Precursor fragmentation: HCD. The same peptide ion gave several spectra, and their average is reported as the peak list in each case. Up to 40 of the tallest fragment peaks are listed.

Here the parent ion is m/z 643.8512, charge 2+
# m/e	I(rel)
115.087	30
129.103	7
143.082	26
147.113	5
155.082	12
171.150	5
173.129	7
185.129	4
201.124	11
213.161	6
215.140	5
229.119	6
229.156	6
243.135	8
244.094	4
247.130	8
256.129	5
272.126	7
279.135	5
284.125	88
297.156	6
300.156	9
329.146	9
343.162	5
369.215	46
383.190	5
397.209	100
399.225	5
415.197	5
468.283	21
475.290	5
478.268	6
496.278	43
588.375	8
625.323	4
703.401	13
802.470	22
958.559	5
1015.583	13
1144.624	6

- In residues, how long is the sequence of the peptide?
  Peptide length = 12 residues.

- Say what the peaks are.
  115.09  a1
129.10  y1-H2O
143.08  b1
147.11  y1
244.09  int EGG
272.13  b2
329.15  b3
343.16  int DLN
475.29  y4
588.38  y5
703.40  y6
802.47  y7
958.56  y9
1015.58  y10
1144.62  y11

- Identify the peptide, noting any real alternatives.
  1. (carb)-VEGGVVDLNTLK: confident, 99%

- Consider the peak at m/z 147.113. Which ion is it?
  m/z 147.113, ion y1, the last residue (K), charge 1+.

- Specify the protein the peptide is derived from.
  Large ribosomal subunit protein uL15 (rplO, P02413), residues 85 to 96.

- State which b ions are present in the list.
  b1, b2 and b3.

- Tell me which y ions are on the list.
  y1, y4, y5, y6, y7, y9, y10 and y11.